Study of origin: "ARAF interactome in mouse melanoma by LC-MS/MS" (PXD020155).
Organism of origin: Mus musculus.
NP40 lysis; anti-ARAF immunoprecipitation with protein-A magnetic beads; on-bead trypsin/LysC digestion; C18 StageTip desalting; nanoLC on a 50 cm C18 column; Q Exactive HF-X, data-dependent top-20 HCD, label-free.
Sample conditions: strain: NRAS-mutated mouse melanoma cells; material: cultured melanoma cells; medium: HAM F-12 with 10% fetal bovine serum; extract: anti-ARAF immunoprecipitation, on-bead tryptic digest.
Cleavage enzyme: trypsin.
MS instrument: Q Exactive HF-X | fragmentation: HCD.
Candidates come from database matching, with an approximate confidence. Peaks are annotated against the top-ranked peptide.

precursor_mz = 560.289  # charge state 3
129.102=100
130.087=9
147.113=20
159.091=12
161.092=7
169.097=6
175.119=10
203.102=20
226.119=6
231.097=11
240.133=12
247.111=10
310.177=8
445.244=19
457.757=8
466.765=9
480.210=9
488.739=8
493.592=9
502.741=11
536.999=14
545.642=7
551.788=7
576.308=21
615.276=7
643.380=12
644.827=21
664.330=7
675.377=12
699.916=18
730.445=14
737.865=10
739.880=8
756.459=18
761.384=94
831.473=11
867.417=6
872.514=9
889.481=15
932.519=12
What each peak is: y1 (175.12) | y5 (576.31) | y6 (675.38) | y12^2 (739.88) | y12^3 (493.59) | b7 (867.42) | b8^2 (502.74)
Hits:
* AEHERLMHVSNLSR [good, 90%]
Chemical formula: C69H115N25O22S; Monoisotopic mass: 1677.8369 Da; Source protein: Ankycorbin (Rai14, Q9EP71); Taxon: Mus musculus; Precursor neutral mass: 1677.845 Da